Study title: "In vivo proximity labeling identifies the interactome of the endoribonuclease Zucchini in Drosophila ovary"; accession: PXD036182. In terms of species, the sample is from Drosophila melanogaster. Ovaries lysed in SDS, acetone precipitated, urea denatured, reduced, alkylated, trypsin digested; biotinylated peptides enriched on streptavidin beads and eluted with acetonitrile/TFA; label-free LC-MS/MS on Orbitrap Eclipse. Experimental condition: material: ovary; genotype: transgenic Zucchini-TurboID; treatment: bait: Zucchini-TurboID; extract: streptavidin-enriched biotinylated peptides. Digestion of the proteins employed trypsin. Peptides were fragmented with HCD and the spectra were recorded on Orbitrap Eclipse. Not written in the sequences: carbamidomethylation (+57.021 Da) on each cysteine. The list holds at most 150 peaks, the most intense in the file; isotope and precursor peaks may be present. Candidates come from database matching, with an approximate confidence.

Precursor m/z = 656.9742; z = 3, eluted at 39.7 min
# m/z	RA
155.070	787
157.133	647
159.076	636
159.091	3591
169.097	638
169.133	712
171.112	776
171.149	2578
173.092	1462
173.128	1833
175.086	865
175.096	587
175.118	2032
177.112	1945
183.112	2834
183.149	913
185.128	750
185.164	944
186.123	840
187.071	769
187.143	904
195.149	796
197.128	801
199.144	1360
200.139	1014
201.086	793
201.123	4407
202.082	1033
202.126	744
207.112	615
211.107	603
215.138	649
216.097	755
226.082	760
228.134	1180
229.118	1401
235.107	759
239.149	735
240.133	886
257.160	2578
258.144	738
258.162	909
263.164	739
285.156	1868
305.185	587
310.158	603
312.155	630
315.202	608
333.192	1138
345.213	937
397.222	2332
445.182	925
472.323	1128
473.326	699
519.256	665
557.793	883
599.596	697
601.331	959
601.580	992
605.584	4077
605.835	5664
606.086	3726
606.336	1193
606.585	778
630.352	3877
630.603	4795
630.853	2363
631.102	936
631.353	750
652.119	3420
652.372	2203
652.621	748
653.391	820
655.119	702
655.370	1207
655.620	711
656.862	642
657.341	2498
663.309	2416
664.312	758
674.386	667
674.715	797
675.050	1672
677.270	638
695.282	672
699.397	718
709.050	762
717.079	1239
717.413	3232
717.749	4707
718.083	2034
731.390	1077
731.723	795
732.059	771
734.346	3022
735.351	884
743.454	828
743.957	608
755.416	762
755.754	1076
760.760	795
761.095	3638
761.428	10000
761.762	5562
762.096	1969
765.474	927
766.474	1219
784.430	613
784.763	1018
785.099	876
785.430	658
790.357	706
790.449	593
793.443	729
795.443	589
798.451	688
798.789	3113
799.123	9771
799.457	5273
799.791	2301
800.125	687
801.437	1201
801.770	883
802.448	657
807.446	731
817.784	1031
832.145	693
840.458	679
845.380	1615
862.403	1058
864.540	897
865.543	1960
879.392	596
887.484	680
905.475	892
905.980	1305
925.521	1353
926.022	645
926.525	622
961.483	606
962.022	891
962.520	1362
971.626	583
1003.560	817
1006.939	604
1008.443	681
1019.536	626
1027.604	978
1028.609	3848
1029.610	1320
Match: ASFCQTIAEVQAGSGEWK
Estimated confidence: 0.90
Alternatives: none in contention
Modifications: only the fixed ones
Molecular formula: C85H129N23O29S
Calculated mass: 1967.9047 Da
Matched intensity: 8%
Cleavages seen: 8 of 17
Observed mass: 1967.901 Da
Order taken from the database: A1-S2, F3-T6, I7-E9, G13-S14, G15-E16, W17-K18
Peaks accounted for:
333.19 → y2
519.26 → y4
663.31 → y6
734.35 → y7
862.40 → y8
159.08 → b2
695.28 → b6
1008.44 → b9
845.38 → y8-NH3
677.27 → b6-H2O
790.36 → b7-H2O
159.09 → imm W
664.31 → y6 13C
735.35 → y7 13C